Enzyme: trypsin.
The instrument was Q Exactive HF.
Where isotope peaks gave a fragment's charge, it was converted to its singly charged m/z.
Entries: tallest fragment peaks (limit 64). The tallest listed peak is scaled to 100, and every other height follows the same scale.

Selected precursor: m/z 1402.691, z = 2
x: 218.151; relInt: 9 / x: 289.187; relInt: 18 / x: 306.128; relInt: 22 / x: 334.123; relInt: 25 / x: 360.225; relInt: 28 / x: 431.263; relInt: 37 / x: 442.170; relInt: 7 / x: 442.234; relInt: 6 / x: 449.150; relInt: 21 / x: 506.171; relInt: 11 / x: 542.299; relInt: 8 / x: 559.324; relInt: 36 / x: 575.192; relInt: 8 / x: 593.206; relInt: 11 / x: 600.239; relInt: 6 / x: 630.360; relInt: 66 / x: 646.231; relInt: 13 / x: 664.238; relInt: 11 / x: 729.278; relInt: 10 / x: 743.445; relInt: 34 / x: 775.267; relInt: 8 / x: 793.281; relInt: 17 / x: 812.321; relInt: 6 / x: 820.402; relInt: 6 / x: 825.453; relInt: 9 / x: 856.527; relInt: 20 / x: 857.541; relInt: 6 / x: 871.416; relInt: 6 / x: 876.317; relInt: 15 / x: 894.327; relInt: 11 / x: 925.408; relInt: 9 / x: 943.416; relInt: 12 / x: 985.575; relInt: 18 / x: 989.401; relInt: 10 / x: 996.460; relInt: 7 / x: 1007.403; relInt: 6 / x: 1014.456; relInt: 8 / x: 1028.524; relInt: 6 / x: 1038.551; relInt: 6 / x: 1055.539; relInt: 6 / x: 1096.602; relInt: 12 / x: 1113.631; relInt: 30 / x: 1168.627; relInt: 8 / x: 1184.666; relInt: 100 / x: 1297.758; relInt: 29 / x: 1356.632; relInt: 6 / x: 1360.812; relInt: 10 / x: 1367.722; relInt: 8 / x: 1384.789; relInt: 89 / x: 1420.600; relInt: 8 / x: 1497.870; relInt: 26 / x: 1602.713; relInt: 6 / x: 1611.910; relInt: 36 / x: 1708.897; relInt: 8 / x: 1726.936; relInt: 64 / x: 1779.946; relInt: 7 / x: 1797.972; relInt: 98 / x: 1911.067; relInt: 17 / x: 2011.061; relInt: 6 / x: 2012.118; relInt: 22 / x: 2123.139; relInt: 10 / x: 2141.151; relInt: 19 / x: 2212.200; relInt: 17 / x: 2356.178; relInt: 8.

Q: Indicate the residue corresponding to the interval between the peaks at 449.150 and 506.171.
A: A difference of 57.021 is observed; it matches glycine (G), residue mass 57.021.

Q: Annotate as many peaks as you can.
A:
y2 +AK	218.151
y3 +A	289.187
y4 +A	360.225
y5 +A	431.263
y6 +Q	559.324
y7 +A	630.360
y8 +L	743.445
y9 +L	856.527
y10 +E	985.575
y11 +Q	1113.631
y12 +A	1184.666
y13 +I	1297.758
y14 +S	1384.789
y15 +L	1497.870
y16 +N	1611.910
y17 +D	1726.936
y18 +A	1797.972
y19 +L	1911.067
y20 +T	2012.118
y21 +E	2141.151
y22 +A	2212.200
b2 +M[Oxidation]W	334.123
b3 +D	449.150
b4 +G	506.171
b5 +S	593.206
b6 +A	664.238
b7 +E	793.281
b8 +T	894.327
b9 +L	1007.403
b13	1420.600
y6-NH3	542.299
y11-NH3	1096.602
y18-H2O	1779.946
y21-H2O	2123.139
b4-CH4SO	442.170
b5-H2O	575.192
b6-CH4SO	600.239
b6-H2O	646.231
b7-H2O	775.267
b8-H2O	876.317
b9-CH4SO	943.416
b9-H2O	989.401
b10-CH4SO	1014.456
b15-H2O	1602.713
a2	306.128
internal IAQE	442.234

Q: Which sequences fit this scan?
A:
#1 M[Oxidation]WDGSAETLADNLSIAQELLAQAAAAK: 0.85
#2 MW[Oxidation]DGSAETLADNLSIAQELLAQAAAAK: 0.15
These differ only in where the modification sits.

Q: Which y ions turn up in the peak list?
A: y2, y3, y4, y5, y6, y7, y8, y9, y10, y11, y12, y13, y14, y15, y16, y17, y18, y19, y20, y21 and y22.

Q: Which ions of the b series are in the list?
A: b2, b3, b4, b5, b6, b7, b8, b9 and b13.

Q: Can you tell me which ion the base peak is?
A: m/z 1184.666, ion y12, the last 12 residues (AQELLAQAAAAK), charge 1+.